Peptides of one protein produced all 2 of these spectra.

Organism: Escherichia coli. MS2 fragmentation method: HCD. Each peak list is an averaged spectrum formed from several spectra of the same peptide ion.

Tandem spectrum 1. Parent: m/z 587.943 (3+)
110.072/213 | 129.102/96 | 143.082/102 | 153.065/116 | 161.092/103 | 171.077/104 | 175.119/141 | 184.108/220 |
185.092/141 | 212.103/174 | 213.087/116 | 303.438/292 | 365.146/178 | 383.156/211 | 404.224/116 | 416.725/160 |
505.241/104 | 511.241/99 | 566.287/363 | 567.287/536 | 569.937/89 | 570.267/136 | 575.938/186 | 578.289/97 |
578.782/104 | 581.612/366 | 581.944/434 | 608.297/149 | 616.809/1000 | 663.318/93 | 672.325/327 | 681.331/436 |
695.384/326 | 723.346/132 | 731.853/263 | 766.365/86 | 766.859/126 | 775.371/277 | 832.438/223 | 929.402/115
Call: Q(-17.03)TSTETGNQHKYQTR [0.99]
Interpreted peaks:
110.072  H immonium
175.119  y1
185.092  a2
213.087  b2
383.156  b4-H2O
404.224  y3
416.725  y6²⁺
566.287  y9²⁺
567.287  y4
581.944  p-H2O³⁺
608.297  y10-NH3²⁺
616.809  y10²⁺
672.325  y11-H2O²⁺
681.331  y11²⁺
695.384  y5
723.346  y12-NH3²⁺
731.853  y12²⁺
766.365  y13-H2O²⁺
766.859  y13-NH3²⁺
775.371  y13²⁺
832.438  y6

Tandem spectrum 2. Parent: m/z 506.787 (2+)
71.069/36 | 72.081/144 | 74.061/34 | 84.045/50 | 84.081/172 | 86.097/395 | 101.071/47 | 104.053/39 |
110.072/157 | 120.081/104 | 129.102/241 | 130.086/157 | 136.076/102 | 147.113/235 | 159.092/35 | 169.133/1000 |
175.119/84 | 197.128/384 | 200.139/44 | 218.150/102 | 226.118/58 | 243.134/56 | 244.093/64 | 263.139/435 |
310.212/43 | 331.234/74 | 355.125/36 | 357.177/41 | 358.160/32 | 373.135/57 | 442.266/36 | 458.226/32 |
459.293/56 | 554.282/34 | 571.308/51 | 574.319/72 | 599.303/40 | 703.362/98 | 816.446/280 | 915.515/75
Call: PVLEDQLAK [0.99]
Interpreted peaks:
72.081  V immonium
84.045  E-H2O immonium
84.081  K-NH3 immonium
86.097  L/I immonium
101.071  Q immonium
129.102  y1-H2O
130.086  y1-NH3
147.113  y1
169.133  a2
197.128  b2
200.139  y2-H2O
218.150  y2
243.134  LE internal
244.093  DQ internal
310.212  b3
331.234  y3
355.125  EDQ-H2O internal
357.177  DQL internal
358.160  LED internal
373.135  EDQ internal
442.266  y4-NH3
459.293  y4
554.282  b5
574.319  y5
703.362  y6
816.446  y7
915.515  y8

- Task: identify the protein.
  TraT complement resistance protein (traT, P13979).

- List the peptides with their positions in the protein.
  QTSTETGNQHKYQTR (199-213), PVLEDQLAK (230-238).

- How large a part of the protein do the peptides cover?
  24 of 244 residues covered (10%).